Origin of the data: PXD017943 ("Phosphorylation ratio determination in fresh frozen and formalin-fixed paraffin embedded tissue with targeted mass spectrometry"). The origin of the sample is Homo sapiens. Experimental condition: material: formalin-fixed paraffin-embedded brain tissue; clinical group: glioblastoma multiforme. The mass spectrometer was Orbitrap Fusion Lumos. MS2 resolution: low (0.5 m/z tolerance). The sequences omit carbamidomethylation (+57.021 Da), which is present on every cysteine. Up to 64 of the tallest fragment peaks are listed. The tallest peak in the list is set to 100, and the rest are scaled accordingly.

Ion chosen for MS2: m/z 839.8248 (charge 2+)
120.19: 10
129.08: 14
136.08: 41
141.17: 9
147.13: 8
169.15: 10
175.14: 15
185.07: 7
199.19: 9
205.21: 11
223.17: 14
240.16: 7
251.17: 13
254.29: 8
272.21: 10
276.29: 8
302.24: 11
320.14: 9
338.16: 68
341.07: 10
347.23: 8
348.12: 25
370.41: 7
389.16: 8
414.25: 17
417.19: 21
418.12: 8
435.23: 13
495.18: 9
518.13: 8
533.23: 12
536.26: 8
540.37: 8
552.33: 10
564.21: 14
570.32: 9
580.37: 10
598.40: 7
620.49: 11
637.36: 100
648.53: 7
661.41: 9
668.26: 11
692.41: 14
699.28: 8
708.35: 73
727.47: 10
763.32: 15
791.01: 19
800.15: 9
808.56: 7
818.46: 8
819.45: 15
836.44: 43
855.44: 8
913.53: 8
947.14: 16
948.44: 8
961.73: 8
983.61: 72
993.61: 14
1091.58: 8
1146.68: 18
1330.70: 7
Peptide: YSS(ph)DYFQAPSDYR (95%)
PTMs: phosphorylation on S3 | Chemical formula: C72H96N17O28P | Monoisotopic mass: 1677.6348 Da | Precursor mass error: +0.1 ppm | Protein: Galectin-3-binding protein (LGALS3BP, Q08380) | Taxon: Homo sapiens | Precursor neutral mass: 1677.635 Da | Order not fixed by the main ion series: Y1-S2, S10-D11
Assigned peaks: 637.36 is y5, 708.35 is y6, 983.61 is y8, 338.16 is y2, 836.44 is y7, 791.01 is p-98^2, 1146.68 is y9, 175.14 is y1, 819.45 is y7-17, 223.17 is a2, 251.17 is b2, 435.23 is b4-98, 533.23 is b4, 668.26 is a5, 120.19 is imm(F), 320.14 is b3-98, 540.37 is y4, 418.12 is b3, 818.46 is y7-18, 598.40 is b5-98, 1330.70 is y11-98